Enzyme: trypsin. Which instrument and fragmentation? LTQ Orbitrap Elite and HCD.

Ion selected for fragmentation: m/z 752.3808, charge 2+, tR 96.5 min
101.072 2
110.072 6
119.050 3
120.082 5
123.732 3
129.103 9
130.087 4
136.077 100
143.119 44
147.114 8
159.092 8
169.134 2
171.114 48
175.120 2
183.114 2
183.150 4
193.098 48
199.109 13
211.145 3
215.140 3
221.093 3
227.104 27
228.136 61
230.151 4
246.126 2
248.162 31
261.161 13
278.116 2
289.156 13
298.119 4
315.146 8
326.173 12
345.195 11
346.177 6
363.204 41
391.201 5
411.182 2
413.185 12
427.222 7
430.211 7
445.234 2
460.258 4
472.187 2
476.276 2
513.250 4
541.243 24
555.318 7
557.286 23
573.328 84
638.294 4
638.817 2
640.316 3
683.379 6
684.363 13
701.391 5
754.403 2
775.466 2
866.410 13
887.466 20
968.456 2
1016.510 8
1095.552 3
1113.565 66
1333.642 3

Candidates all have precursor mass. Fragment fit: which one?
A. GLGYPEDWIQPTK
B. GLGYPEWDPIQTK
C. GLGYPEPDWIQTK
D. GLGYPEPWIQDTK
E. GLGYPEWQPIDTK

Choice E (GLGYPEWQPIDTK). Series b and y, matched ions: 11 for A, 12 for B, 11 for C, 11 for D and 14 for E.

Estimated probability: 0.99
Ions assigned:
- y1, 147.114
- y2, 248.162
- y4, 476.276
- y5, 573.328
- y6, 701.391
- y7, 887.466
- y8, 1016.510
- y9, 1113.565
- y9^2, 557.286
- y10^2, 638.817
- y11, 1333.642
- b2, 171.114
- b3, 228.136
- b4, 391.201
- y1-H2O, 129.103
- y1-NH3, 130.087
- y2-H2O, 230.151
- y5-H2O, 555.318
- y6-H2O, 683.379
- y6-NH3, 684.363
- y9-H2O, 1095.552
- a2, 143.119
- a4, 363.204
- int(PI-CO), 183.150
- int(GY-CO), 193.098
- int(PE-CO), 199.109
- int(PI), 211.145
- int(GY), 221.093
- int(PE), 227.104
- int(WQ), 315.146
- int(PID), 326.173
- int(PEW), 413.185
- int(PIDT), 427.222
- int(PEWQ), 541.243
- int(PEWQP), 638.294
- imm Q, 101.072
- imm Y, 136.077
- imm W, 159.092